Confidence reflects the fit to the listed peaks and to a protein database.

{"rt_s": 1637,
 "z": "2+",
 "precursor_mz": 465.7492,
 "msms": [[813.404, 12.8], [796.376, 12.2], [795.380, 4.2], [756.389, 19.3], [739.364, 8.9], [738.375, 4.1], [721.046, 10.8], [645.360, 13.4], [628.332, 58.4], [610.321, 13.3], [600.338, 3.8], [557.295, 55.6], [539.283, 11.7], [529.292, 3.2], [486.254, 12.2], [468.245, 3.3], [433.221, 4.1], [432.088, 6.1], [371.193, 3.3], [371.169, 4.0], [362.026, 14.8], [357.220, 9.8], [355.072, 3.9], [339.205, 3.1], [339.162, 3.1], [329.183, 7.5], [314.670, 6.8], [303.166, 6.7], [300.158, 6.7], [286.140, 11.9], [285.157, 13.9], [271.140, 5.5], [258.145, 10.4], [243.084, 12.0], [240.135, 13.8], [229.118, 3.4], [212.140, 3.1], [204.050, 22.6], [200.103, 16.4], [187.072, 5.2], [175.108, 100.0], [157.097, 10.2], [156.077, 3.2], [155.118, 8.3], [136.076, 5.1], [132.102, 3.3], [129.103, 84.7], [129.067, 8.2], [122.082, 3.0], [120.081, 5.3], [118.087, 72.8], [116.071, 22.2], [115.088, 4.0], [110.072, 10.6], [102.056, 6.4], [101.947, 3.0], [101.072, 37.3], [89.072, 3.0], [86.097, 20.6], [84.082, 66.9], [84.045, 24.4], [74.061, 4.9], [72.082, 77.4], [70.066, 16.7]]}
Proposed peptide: KEVEAAQGV (very high, 99%)
Elemental formula: C39H67N11O15
Precursor mass error: +2.2 ppm
Protein: Eukaryotic translation initiation factor 5B (EIF5B, O60841)
Residues: 923-931
Protein's organism: Homo sapiens
Residues whose order the peaks leave open: K1-E2
Ion assignments: 175.108 is y2 | 72.082 is immonium V | 118.087 is y1 | 84.082 is immonium K-NH3 | 628.332 is b6 | 557.295 is b5 | 101.072 is immonium Q | 84.045 is immonium E-H2O | 756.389 is b7 | 200.103 is internal AQ | 285.157 is y3-H2O | 240.135 is b2-H2O | 610.321 is b6-H2O | 813.404 is b8 | 796.376 is b8-NH3 | 486.254 is b4 | 286.140 is y3-NH3 | 539.283 is b5-H2O | 258.145 is b2 | 157.097 is y2-H2O | 357.220 is b3 | 739.364 is b7-NH3 | 314.670 is b6++ | 303.166 is y3 | 300.158 is internal VEA | 102.056 is immonium E | 271.140 is internal AAQ | 738.375 is b7-H2O | 600.338 is a6 | 229.118 is internal EV | 371.193 is internal VEAA | 468.245 is b4-H2O | 339.205 is b3-H2O

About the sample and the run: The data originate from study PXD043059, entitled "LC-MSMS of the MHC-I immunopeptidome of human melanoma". Species sampled: Homo sapiens. Sample details: extract: MHC class I immunoprecipitated peptides. Enzyme field: none; sample not digested. Measurements were performed with orbitrap as the instrument.